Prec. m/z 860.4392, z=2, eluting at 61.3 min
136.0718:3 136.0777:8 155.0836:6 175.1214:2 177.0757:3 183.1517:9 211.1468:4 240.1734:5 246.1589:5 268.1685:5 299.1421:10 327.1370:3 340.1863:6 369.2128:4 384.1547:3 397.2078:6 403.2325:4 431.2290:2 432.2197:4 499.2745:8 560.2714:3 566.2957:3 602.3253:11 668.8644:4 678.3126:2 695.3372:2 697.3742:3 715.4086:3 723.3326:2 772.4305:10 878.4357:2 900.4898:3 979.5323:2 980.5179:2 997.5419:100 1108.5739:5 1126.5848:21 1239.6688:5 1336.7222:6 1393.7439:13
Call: YYGPIEPQGLGLGEAR
Chance of being right: 99%
Calculated monoisotopic mass: 1718.8628 Da | Mass error: +0.6 ppm | Matched intensity: 83% | Cleavages seen: 12 of 15 | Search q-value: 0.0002 | Organism: Mus musculus | Neutral mass: 1718.864 Da | Residues whose order the peaks leave open: G11-L12, G13-E14
Assigned peaks:
136.0777	immonium Y
175.1214	y1
246.1589	y2
299.1421	a2
327.1370	b2
340.1863	int PIE
384.1547	b3
397.2078	int GPIE
431.2290	int YGPI
432.2197	y4
499.2745	y10 2+
602.3253	y6
668.8644	y13 2+
695.3372	a6
697.3742	y14 2+
715.4086	y7
723.3326	b6
772.4305	y8
900.4898	y9
979.5323	y10-H2O
980.5179	y10-NH3
997.5419	y10
1108.5739	y11-H2O
1126.5848	y11
1239.6688	y12
1336.7222	y13
1393.7439	y14

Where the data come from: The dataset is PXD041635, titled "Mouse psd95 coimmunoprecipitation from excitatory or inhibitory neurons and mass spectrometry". Sample: Mus musculus. Experimental condition: genotype: PSD95-GFP knock-in, Cre in vGAT inhibitory neurons; neuron type: inhibitory; extract: GFP nanobody pull-down of PSD95 complexes. Proteins were digested with trypsin. MS/MS on LTQ, fragmentation by HCD.